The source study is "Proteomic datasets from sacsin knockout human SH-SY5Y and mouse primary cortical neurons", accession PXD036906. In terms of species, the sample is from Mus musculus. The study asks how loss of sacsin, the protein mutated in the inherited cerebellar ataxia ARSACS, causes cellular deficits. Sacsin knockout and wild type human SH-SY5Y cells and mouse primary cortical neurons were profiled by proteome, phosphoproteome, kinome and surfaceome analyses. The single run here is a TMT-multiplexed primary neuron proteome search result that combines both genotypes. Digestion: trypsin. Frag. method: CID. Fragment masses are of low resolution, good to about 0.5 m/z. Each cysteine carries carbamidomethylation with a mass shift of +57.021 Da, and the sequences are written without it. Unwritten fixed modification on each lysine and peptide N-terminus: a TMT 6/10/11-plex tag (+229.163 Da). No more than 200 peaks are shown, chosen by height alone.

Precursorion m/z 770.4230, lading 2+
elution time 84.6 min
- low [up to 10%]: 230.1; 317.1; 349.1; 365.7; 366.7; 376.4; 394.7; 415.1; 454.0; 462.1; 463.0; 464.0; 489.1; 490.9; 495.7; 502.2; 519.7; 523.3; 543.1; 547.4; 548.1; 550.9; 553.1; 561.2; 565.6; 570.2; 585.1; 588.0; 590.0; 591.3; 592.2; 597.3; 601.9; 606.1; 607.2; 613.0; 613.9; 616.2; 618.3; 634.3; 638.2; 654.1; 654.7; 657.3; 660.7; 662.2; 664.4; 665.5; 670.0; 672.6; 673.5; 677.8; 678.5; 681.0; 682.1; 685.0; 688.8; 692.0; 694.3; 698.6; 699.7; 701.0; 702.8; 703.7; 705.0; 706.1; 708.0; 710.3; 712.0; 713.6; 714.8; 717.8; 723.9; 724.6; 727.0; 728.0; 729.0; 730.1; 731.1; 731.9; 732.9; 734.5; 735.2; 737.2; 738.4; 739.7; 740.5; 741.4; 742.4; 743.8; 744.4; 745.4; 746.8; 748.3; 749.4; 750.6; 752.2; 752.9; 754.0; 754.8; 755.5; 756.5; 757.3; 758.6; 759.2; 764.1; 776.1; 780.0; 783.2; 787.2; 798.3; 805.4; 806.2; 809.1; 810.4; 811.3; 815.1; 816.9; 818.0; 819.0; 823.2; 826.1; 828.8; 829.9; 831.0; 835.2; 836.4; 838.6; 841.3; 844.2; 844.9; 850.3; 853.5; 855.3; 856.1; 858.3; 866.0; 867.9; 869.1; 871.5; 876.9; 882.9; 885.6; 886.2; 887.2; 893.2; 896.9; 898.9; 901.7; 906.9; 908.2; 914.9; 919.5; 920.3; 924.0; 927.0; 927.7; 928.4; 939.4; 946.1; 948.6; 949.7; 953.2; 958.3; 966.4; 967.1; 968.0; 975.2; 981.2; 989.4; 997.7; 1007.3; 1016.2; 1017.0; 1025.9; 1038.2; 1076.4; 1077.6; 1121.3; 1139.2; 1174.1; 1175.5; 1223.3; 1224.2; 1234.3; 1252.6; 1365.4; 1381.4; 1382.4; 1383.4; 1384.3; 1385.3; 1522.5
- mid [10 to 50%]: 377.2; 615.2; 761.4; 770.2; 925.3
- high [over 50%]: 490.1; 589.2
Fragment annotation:
y5 615.2
y5 M+1 616.2
precursor-H2O++ 761.4
b5 810.4
b5 M+1 811.3
y7 858.3
b6 925.3
y8 989.4
b7 1038.2
y9 1076.4
y9 M+1 1077.6
Call: SFSMQDLTLIR
ID confidence: 0.99
Chemical formula: C65[13C]4H115N16[15N]O20S | Calculated mass: 1538.8330 Da | Explained intensity: 13% | Source protein: Receptor expression-enhancing protein 2 (Reep2, Q8VCD6) | Position in protein: 150-160 | Precursor neutral mass: 1538.831 Da